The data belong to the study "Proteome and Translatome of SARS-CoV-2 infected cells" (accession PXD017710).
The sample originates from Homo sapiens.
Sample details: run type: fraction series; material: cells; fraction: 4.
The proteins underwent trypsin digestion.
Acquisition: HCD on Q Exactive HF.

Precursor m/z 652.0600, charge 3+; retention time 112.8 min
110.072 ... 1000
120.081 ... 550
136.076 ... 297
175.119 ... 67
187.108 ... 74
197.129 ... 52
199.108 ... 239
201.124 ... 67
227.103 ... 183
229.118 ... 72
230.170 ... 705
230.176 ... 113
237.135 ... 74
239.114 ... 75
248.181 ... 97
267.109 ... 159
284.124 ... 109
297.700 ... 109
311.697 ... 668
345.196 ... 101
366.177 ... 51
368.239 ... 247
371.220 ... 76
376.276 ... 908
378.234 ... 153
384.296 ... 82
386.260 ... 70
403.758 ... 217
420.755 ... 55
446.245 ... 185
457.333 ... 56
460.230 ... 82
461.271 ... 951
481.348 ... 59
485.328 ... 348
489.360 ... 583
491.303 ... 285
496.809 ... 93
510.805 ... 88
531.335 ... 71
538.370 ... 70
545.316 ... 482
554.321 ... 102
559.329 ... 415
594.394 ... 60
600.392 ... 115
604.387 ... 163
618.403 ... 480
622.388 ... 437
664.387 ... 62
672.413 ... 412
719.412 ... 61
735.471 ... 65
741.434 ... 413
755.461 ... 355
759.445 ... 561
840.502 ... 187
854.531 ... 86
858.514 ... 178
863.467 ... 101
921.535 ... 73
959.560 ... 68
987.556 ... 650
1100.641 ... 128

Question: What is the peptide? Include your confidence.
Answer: [TMT6plex]-DTLLSVEIVHELK[TMT6plex]
Confidence: almost certain, 99%
Next best: none found

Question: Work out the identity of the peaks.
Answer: 110.07 imm(H); 187.11 internal-SV; 201.12 internal-LS; 229.12 internal-VE; 230.17 whole tag; 237.14 internal-VH; 239.11 internal-HE-CO; 267.11 internal-HE; 345.20 b1; 366.18 internal-VHE; 376.28 y1; 378.23 y4²⁺; 446.25 b2; 489.36 y2; 531.34 a3; 559.33 b3; 600.39 y3-H2O; 618.40 y3; 672.41 b4; 741.43 b5-H2O; 755.46 y4; 759.45 b5; 840.50 b6-H2O; 854.53 y5; 858.51 b6; 959.56 a7; 987.56 b7; 1100.64 b8

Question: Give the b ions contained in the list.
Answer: b1, b2, b3, b4, b5, b6, b7 and b8.

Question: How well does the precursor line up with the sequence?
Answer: The calculated m/z equals 652.0590; accordingly, the error equals +1.5 ppm.

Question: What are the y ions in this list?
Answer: y1, y2, y3, y4 and y5.